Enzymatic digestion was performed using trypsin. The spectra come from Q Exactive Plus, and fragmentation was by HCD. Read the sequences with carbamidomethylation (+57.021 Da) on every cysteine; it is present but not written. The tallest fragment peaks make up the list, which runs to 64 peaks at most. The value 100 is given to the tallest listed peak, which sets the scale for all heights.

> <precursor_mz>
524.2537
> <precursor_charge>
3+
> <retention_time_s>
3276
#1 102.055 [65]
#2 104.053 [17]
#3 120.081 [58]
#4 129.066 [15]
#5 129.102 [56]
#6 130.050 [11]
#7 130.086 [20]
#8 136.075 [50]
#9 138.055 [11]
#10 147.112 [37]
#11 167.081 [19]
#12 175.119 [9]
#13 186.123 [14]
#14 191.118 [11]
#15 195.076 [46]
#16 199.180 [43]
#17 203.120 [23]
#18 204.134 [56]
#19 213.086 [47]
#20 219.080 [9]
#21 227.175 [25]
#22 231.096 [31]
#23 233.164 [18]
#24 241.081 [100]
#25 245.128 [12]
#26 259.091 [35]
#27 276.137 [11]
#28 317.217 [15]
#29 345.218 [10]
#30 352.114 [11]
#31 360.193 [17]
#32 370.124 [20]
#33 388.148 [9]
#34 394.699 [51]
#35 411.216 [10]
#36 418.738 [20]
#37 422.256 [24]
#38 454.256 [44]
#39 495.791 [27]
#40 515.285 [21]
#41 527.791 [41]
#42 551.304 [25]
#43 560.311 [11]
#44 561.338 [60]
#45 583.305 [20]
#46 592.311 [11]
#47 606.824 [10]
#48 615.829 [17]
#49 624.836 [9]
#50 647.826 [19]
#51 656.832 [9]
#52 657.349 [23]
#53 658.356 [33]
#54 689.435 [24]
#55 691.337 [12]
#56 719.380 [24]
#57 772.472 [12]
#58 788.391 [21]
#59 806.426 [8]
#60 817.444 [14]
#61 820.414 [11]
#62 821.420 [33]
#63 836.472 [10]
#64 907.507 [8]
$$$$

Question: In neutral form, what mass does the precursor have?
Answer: 1569.739 Da, where the mass equals 3 times (m/z − 1.00728).

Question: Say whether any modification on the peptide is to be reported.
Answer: Yes. To be listed: oxidation on M7.

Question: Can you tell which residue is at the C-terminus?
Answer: It is lysine (K).

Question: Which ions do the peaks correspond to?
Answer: y(1)+ +K (147.112), y(2)+ +G (204.134), y(3)+ +I (317.217), y(5)+ +PF (561.338), y(6)+ +K (689.435), y(6)++ (345.218), y(7)+ +M(+15.99) (836.472), y(7)++ (418.738), y(8)+ +A (907.507), y(8)++ (454.256), y(9)++ +F (527.791), y(10)++ +E (592.311), y(11)++ +E (656.832), b(2)+ +EE (259.091), y(1)-H2O+ (129.102), y(1)-NH3+ (130.086), y(2)-H2O+ (186.123), y(7)-CH4SO+ (772.472), y(8)-CH4SO++ (422.256), y(9)-CH4SO++ (495.791), y(10)-CH4SO++ (560.311), y(10)-H2O++ (583.305), y(11)-CH4SO++ (624.836), y(11)-H2O++ (647.826), b(2)-H2O+ (241.081), b(3)-H2O+ (370.124), a(1)+ (102.055), a(2)+ (231.096), int(AM(+15.99)) (219.080), int(PF) (245.128), int(M(+15.99)K) (276.137), imm M (104.053), imm F (120.081)

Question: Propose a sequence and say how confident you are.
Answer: EEEEFAM(+15.99)KPFIGK 99%